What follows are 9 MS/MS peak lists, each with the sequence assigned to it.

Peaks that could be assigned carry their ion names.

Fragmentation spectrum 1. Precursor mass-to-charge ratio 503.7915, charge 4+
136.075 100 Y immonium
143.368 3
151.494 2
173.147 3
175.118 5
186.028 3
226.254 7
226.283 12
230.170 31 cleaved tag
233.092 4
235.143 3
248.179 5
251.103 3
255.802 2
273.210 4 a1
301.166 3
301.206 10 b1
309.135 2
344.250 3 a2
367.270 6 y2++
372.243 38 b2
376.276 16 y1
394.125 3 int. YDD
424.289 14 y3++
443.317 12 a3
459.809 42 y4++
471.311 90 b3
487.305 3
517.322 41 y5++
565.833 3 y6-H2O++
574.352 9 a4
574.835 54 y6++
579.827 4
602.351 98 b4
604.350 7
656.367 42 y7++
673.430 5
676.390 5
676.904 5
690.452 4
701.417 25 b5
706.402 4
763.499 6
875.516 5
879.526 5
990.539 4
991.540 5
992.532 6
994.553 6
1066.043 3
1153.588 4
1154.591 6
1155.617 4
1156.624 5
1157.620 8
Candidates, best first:
1. (tmt)-AAVMVYDDANK(tmt)K(tmt), 99%

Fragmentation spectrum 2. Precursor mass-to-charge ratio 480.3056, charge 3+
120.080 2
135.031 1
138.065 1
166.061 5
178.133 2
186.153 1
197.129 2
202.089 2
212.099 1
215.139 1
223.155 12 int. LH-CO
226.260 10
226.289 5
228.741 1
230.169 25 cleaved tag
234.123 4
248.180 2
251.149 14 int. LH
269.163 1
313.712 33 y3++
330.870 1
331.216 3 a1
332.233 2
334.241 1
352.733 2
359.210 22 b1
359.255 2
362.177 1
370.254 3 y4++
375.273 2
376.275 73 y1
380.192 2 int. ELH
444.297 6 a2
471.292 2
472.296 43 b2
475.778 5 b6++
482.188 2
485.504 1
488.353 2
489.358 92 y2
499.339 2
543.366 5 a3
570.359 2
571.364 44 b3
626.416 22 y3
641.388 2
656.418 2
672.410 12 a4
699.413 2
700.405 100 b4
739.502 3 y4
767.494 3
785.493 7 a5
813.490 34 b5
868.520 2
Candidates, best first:
1. (tmt)-ELVELHLK(tmt), 99%

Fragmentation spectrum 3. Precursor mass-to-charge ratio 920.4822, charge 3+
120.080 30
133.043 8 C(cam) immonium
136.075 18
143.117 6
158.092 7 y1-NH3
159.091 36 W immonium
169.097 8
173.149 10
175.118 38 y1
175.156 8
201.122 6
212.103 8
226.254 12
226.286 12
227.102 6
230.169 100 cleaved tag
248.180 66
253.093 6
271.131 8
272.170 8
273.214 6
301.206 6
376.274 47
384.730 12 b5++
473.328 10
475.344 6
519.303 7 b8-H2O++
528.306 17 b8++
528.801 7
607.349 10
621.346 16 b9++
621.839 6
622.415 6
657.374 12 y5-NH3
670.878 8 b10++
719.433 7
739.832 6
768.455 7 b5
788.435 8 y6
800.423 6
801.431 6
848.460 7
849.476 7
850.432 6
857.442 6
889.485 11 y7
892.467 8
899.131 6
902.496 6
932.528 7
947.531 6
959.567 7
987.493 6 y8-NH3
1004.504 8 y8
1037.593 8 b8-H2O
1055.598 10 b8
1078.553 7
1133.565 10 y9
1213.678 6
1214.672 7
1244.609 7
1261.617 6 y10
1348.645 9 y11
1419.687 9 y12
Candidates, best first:
1. (tmt)-RPLGDSLSWVASQEDTNC(cam)ILLR, 99%

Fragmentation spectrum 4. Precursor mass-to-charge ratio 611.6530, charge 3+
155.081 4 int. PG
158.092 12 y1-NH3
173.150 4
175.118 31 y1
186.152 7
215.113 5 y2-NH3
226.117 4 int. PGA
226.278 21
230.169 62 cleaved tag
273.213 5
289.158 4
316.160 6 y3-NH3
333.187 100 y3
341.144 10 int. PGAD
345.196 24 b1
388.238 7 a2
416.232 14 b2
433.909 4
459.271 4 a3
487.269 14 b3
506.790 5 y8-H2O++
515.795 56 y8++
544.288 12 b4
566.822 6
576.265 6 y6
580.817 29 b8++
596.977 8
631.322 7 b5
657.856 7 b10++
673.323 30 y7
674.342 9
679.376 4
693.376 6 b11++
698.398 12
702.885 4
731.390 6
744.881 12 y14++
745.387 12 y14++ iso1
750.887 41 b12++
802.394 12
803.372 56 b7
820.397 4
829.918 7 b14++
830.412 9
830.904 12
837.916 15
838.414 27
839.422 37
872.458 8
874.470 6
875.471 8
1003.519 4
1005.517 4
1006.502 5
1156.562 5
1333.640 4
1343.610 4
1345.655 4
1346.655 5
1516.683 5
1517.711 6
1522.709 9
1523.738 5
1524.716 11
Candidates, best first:
1. (tmt)-DAAGSGDK(tmt)PGADTGR, 99%

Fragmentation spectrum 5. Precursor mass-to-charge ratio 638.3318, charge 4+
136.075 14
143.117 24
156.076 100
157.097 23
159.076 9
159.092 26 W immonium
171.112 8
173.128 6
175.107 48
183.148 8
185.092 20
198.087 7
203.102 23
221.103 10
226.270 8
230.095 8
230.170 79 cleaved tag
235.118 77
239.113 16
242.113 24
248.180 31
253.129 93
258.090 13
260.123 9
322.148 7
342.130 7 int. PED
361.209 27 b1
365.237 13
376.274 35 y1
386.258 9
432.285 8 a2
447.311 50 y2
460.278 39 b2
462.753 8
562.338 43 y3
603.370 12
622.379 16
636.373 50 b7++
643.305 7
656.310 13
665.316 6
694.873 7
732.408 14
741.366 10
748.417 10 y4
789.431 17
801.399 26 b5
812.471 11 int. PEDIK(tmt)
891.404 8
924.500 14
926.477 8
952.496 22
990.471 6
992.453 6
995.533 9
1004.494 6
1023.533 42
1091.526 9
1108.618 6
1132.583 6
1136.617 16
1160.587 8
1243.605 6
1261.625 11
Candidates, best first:
1. (tmt)-MVPEDIK(tmt)PC(cam)C(cam)NWDAK(tmt), 99%

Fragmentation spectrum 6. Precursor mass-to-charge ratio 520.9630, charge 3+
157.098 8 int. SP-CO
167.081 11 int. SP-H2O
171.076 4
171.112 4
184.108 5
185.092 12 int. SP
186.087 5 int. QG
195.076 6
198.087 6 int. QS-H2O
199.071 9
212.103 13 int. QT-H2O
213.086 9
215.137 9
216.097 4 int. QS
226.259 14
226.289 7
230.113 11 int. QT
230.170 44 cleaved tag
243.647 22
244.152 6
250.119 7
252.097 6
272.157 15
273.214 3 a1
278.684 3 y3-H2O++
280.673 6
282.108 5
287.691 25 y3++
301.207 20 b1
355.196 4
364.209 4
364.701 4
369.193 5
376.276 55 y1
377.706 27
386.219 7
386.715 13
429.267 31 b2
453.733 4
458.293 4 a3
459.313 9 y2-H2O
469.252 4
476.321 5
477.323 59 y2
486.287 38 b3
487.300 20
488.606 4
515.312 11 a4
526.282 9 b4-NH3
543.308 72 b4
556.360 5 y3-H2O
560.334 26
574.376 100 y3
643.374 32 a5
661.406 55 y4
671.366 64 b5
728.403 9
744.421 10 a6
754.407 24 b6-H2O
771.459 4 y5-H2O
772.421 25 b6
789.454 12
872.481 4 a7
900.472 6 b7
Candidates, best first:
1. (tmt)-AQGGQTQSPTK(tmt), 99%

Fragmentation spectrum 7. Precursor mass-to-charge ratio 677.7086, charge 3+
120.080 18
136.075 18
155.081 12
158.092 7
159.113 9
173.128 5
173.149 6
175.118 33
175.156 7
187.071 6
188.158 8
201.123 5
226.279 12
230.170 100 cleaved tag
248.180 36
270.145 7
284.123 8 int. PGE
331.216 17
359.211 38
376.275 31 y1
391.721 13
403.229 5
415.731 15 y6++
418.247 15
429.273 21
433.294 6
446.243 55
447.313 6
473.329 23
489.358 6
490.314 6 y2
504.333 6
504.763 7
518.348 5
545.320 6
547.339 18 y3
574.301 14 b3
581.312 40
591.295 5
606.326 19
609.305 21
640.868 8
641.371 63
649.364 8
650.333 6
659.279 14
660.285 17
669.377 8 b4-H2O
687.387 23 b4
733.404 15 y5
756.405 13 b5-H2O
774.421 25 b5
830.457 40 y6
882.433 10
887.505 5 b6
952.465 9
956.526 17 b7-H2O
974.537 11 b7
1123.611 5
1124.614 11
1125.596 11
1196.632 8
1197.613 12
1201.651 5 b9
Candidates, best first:
1. (tmt)-NETLSISVQPGEGNK(tmt), 98%

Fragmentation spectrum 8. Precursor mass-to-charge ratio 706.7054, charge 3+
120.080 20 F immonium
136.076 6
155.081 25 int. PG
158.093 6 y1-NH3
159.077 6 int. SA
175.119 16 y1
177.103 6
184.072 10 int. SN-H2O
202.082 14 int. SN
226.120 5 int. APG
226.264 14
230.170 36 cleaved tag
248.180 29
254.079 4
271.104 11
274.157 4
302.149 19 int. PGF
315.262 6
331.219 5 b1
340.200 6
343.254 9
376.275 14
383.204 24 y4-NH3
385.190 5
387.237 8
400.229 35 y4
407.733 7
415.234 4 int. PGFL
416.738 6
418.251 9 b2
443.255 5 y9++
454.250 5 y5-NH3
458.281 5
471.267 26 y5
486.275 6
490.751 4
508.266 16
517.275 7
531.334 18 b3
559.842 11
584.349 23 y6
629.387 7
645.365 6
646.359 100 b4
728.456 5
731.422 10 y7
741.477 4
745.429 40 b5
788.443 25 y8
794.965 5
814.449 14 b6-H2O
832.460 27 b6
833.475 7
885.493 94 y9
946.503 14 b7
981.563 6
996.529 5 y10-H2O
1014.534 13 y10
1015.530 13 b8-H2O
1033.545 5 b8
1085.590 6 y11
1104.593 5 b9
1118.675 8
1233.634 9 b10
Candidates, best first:
1. (tmt)-TSLDVSNSAEPGFLAPGAR, 99%

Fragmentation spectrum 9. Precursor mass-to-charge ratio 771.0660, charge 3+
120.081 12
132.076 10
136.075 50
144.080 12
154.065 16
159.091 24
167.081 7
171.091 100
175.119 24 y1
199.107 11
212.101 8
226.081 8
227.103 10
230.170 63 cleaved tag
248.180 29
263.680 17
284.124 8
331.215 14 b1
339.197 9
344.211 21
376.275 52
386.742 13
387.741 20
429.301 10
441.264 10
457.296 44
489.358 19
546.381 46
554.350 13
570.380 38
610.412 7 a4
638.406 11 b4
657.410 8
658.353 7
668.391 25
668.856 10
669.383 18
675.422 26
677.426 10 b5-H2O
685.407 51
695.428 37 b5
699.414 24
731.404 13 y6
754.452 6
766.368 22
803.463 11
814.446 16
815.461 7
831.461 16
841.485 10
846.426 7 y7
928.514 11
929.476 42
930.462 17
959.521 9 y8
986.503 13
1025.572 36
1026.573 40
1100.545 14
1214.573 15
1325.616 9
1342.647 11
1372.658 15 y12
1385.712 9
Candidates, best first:
1. (tmt)-TPPLGPM(ox)PNSDIDLSNLER, 90%

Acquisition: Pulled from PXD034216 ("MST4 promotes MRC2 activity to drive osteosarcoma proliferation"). Taxonomy: Homo sapiens. Experimental condition: strain: SaOS-2; material: osteosarcoma cells; tmt mix: MST4 overexpression and empty vector control, three replicates each. Digestion: trypsin. For these measurements the instrument was Orbitrap Fusion and fragmentation was done by HCD.